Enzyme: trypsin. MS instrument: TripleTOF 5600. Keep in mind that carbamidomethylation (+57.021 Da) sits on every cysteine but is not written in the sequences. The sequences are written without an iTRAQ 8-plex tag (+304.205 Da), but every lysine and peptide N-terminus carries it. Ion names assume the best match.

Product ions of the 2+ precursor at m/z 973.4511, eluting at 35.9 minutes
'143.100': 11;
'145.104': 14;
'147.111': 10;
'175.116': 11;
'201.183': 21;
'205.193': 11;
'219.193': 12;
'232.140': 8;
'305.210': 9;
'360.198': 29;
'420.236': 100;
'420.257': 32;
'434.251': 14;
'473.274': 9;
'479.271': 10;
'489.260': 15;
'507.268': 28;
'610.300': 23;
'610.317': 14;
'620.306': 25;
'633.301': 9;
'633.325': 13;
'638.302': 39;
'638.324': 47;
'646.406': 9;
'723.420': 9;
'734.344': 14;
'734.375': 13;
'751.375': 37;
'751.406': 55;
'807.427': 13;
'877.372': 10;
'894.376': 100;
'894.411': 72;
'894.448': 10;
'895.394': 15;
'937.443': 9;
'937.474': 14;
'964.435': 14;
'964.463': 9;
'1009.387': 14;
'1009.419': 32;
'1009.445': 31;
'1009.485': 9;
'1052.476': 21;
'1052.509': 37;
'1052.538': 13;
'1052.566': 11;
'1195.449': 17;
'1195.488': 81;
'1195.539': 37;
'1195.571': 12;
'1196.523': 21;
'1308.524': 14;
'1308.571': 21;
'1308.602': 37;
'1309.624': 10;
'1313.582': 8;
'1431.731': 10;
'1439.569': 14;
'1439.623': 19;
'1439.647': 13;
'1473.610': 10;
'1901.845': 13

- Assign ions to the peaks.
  [(175.12, "y1"), (232.14, "y2"), (360.20, "y4"), (473.27, "y5"), (633.33, "y6"), (734.38, "y7"), (894.38, "y8"), (1009.42, "y9"), (1195.49, "y10"), (1308.57, "y11"), (1439.62, "y12"), (420.24, "b1"), (507.27, "b2"), (638.30, "b3"), (751.41, "b4"), (937.47, "b5"), (1052.51, "b6"), (1313.58, "b8"), (1473.61, "b9"), (877.37, "y8-NH3"), (489.26, "b2-H2O"), (620.31, "b3-H2O"), (479.27, "a2"), (610.32, "a3"), (964.44, "p-H2O 2+"), (305.21, "cleaved tag")]

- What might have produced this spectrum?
  DSMIWDCTCIGAGR
Confidence: 0.99

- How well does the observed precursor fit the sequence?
  Calc. m/z 973.4472, error +4.0 ppm.